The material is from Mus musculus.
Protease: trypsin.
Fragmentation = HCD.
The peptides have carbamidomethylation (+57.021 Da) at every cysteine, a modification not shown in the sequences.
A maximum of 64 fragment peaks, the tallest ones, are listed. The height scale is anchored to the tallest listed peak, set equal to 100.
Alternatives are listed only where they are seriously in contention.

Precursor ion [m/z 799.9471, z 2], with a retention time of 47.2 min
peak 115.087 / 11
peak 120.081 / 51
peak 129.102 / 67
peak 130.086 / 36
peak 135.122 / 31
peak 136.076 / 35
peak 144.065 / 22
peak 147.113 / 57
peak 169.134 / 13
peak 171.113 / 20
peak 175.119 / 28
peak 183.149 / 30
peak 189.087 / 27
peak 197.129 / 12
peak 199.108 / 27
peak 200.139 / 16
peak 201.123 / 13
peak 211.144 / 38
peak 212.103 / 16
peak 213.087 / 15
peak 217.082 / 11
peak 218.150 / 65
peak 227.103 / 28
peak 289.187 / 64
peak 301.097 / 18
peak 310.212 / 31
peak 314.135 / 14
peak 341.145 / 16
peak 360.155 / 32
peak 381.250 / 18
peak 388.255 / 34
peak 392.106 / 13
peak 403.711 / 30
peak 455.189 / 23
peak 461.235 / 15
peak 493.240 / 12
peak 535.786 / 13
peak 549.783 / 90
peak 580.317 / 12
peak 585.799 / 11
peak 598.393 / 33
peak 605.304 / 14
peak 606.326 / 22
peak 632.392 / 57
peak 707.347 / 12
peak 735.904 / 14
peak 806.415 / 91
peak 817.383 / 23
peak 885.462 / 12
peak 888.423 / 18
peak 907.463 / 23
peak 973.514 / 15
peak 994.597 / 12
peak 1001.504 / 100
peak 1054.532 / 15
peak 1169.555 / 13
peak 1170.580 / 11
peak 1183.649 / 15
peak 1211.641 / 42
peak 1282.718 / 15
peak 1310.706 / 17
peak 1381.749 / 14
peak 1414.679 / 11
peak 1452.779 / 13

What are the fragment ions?
129.102 y1-H2O
130.086 y1-NH3
136.076 imm Y
147.113 y1
171.113 internal-VA
183.149 internal-IP-CO
200.139 y2-H2O
201.123 y2-NH3
211.144 internal-IP
213.087 internal-PD
218.150 y2
289.187 y3
310.212 internal-PIV
381.250 internal-PIVA
388.255 y4
549.783 b10++
598.393 y6
605.304 b5
606.326 b11++
632.392 y12++
817.383 b7
888.423 b8
973.514 a9
994.597 y10
1001.504 b9
1183.649 a11
1211.641 b11
1282.718 a12
1310.706 b12
1381.749 b13
1452.779 b14

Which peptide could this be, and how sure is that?
GYDLRPDAIPIVAAK (0.99)